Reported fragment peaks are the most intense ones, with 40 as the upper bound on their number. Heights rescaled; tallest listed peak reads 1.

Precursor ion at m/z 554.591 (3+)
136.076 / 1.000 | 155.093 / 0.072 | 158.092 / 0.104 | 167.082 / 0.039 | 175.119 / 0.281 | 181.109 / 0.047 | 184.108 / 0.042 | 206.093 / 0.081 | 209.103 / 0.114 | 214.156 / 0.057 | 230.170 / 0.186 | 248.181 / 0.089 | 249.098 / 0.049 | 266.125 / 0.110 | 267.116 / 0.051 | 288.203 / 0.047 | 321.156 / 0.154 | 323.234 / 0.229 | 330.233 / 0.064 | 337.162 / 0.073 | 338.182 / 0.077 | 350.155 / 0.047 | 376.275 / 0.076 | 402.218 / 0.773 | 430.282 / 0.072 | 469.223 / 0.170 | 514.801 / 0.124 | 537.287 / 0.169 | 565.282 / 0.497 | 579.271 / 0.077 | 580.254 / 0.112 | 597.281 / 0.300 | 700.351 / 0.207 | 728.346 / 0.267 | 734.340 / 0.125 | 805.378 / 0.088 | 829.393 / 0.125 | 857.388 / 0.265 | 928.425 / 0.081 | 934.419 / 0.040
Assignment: [+229.1629]-GDYYEAHQMYR, 0.99
Monoisotopic mass: 1660.7507 Da; Backbone bonds with an ion: 9 of 10; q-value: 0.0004; Protein match: Golgi to ER traffic protein 4 homolog (Get4, Q9D1H7); Observed mass: 1660.751 Da
Fragment matches: 175.119 [y1 +R]; 338.182 [y2 +Y]; 469.223 [y3 +M]; 597.281 [y4 +Q]; 734.340 [y5 +H]; 805.378 [y6 +A]; 934.419 [y7 +E]; 402.218 [b2 +[+229.1629]-GD]; 565.282 [b3 +Y]; 728.346 [b4 +Y]; 857.388 [b5 +E]; 928.425 [b6 +A]; 158.092 [y1-NH3]; 321.156 [y2-NH3]; 579.271 [y4-H2O]; 580.254 [y4-NH3]; 537.287 [a3]; 700.351 [a4]; 829.393 [a5]; 181.109 [int(AH-CO)]; 209.103 [int(AH)]; 266.125 [int(HQ)]; 337.162 [int(AHQ)]; 136.076 [immonium Y]; 230.170 [intact tag]

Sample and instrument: The sample under study is from Mus musculus. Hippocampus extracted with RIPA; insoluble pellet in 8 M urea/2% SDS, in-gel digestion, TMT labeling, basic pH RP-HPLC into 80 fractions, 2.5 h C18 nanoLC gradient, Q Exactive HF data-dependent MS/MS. Experimental condition: run type: fraction series; material: hippocampus; time: 12 months of age; extract: RIPA-insoluble fraction (8 M urea, 2% SDS); tmt mix: wild type and N40K transgenic; fraction: 29. Protease used: trypsin. The fragmentation method was HCD, and the measurements were made on Q Exactive HF.